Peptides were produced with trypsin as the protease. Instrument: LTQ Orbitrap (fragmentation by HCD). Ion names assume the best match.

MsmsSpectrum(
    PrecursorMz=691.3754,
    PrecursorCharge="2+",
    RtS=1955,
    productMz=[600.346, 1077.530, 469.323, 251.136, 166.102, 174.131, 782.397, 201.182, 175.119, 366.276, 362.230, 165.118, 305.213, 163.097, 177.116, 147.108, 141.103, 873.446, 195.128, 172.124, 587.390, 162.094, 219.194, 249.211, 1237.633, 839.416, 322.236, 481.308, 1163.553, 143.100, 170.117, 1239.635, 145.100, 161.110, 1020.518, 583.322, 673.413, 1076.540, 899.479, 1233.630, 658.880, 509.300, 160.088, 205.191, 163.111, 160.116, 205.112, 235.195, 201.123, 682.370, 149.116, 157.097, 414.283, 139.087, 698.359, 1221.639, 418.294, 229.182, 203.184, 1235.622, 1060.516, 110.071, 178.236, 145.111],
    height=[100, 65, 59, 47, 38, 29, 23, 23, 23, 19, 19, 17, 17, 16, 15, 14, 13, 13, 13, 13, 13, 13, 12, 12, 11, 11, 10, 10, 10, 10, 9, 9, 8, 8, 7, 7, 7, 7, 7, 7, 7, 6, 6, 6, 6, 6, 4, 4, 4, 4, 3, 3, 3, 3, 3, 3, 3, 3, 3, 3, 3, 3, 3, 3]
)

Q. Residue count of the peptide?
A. Its length is 11 residues.

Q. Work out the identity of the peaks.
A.
175.119 y1
600.346 y6
873.446 y9
1020.518 y10
362.230 b1
509.300 b2
782.397 b5
839.416 b6
583.322 y6-NH3
698.359 y7-NH3
1076.540 b9-H2O
481.308 a2
682.370 precursor-H2O++
305.213 tag ion

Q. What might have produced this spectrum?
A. (itraq8)-GFGTDGPASIR
Chance of being right: 98%

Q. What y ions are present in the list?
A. y1, y6, y9 and y10.

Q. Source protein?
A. Complement factor H (CFH, Q28085), residues 970 to 980.

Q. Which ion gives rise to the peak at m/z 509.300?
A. You are looking at b2 at m/z 509.300, which corresponds to the first 2 residues (GF), charge 1+.

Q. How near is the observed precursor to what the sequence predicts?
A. Expected m/z 691.3725; deviation +4.2 ppm.